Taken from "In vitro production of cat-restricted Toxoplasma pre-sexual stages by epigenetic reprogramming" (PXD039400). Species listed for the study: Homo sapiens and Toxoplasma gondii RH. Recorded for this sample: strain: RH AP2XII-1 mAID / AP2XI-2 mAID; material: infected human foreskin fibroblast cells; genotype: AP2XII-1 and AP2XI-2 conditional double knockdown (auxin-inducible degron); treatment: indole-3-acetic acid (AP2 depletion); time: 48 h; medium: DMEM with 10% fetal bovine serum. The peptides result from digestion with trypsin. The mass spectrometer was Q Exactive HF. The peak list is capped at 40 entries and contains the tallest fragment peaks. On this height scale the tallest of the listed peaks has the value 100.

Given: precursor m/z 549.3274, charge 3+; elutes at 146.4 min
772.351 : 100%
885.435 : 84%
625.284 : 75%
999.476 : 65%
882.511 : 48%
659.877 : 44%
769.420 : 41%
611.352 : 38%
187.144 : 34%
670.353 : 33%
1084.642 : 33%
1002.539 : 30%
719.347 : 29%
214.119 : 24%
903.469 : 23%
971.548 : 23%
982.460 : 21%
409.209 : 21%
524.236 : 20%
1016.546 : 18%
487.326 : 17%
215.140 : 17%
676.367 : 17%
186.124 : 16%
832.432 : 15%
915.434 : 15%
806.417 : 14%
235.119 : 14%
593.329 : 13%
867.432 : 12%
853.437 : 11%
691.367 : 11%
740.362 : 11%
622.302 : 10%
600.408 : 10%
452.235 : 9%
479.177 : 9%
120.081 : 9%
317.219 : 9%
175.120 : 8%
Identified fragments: {"187.14": "a2", "215.14": "b2", "317.22": "y3", "487.33": "y5", "600.41": "y6", "611.35": "y11²⁺", "659.88": "y12²⁺", "719.35": "int(PHLENQ)", "971.55": "y9", "1084.64": "y10"}
Best hit: TLIPHLENQIAVVAK
Confidence in the match: 99%
Elemental formula: C75H128N20O21
Calculated mass: 1644.9563 Da
Intensity explained: 24%
Backbone bonds with an ion: 8 of 14
Observed mass: 1644.960 Da
Order taken from the database: T1-L2, E7-Q9, A11-V12, V13-K15
Another precursor seems to contribute: VNLFTDFDK [z=2] - b2 214.12, y3 409.21, y4 524.24, y5 625.28, y6 772.35, y7 885.44, y8 999.48